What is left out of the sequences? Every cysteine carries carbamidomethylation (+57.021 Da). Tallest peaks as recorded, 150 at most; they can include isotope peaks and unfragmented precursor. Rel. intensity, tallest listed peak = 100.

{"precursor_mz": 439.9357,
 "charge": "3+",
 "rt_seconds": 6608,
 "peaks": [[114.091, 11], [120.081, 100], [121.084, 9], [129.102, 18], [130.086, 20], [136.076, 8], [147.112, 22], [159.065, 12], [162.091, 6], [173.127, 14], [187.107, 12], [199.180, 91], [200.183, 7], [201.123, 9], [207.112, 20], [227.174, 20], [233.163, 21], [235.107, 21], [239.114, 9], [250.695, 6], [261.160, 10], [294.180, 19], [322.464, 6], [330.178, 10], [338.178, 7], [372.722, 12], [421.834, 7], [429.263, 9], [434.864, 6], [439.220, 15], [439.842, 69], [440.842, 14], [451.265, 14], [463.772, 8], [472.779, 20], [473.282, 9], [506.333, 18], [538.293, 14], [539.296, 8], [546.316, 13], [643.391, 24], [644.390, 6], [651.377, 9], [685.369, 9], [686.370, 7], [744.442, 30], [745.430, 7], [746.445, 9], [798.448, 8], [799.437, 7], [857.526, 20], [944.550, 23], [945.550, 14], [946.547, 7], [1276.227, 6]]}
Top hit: LLFSLTHVLFK, 99%
Mass error: -0.3 ppm
Explained intensity: 70%
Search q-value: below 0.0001
Protein: Response regulator aspartate phosphatase (BATR1942_16300, A0ABM5M287)
Residues: 262-272
Protein's organism: Bacillus atrophaeus
Observed mass: 1316.785 Da
Order taken from the database: V8-L9
Annotated peaks:
m/z 120.081: imm. F
m/z 121.084: imm. F M+1
m/z 129.102: y1-H2O
m/z 130.086: y1-NH3
m/z 147.112: y1
m/z 173.127: internal-SL-CO
m/z 199.180: a2
m/z 200.183: a2 M+1
m/z 201.123: internal-SL
m/z 207.112: internal-FS-CO
m/z 227.174: b2
m/z 233.163: internal-LF-CO
m/z 235.107: internal-FS
m/z 239.114: internal-TH
m/z 261.160: internal-LF
m/z 294.180: y2
m/z 372.722: y6++
m/z 429.263: y7++
m/z 451.265: internal-LTHV
m/z 463.772: y8-H2O++
m/z 472.779: y8++
m/z 473.282: y8++ M+1
m/z 506.333: y4
m/z 546.316: y9++
m/z 643.391: y5
m/z 644.390: y5 M+1
m/z 744.442: y6
m/z 857.526: y7
m/z 944.550: y8
m/z 945.550: y8 M+1
m/z 946.547: y8 M+2

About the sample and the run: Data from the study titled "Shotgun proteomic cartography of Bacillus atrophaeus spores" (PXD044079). Material from Bacillus atrophaeus ATCC 9372 was analysed. Experimental condition: strain: ATCC 9372; material: spores; extract: SDS-PAGE single band, trypsin digest. Protein digestion was performed with trypsin. Spectra from Q Exactive HF.